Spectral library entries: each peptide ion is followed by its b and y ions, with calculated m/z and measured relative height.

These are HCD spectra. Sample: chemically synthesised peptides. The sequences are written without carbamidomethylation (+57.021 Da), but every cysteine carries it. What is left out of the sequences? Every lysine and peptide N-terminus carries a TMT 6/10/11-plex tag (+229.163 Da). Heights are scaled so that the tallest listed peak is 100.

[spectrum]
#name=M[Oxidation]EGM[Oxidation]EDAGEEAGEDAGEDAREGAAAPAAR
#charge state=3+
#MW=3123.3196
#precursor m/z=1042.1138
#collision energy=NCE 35
# m/z	Relative (%)	Annotation
175.119	15	y1
377.206	2	b1
414.246	12	y4
485.283	5	y5
506.248	2	b2
520.783	100	y11(2+)
556.320	5	y6
578.297	10	y12(2+)
627.357	2	y7
671.329	5	y14(2+)
684.379	10	y8
706.847	90	y15(2+)
764.361	15	y16(2+)
813.421	7	y9
857.393	5	y18(2+)
892.912	20	y19(2+)
954.375	5	b6
957.433	10	y20(2+)
1040.560	10	y11
1050.465	7	y22(2+)
1085.983	51	y23(2+)
1143.497	7	y24(2+)
1208.018	7	y25(2+)
1310.047	5	y27(2+)
1412.688	5	y15

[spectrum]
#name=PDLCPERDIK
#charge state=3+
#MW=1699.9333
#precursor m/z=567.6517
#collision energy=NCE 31
# m/z	Relative (%)	Annotation
376.276	20	y1
380.748	25	y4(2+)
442.250	63	b2
489.360	20	y2
493.795	7	y6(2+)
549.284	10	b7(2+)
555.334	14	b3
573.811	4	y7(2+)
604.387	18	y3
606.798	26	b8(2+)
630.353	100	y8(2+)
663.340	4	b9(2+)
687.866	4	y9(2+)
715.365	27	b4
941.460	9	b6
986.583	1	y6

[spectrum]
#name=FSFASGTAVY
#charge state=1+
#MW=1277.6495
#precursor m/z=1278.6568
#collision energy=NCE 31
# m/z	Relative (%)	Annotation
464.271	67	b2
611.339	100	b3
682.376	88	b4
769.408	57	b5
826.430	35	b6
927.477	75	b7
998.514	63	b8
1097.583	34	b9

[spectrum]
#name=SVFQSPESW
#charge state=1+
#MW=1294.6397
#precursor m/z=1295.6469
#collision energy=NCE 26
# m/z	Relative (%)	Annotation
317.202	4	b1
416.271	16	b2
518.225	9	y4
563.339	21	b3
605.257	5	y5
691.398	52	b4
733.315	2	y6
778.430	100	b5
875.482	1	b6
880.384	4	y7
979.452	2	y8
1004.525	28	b7
1091.557	35	b8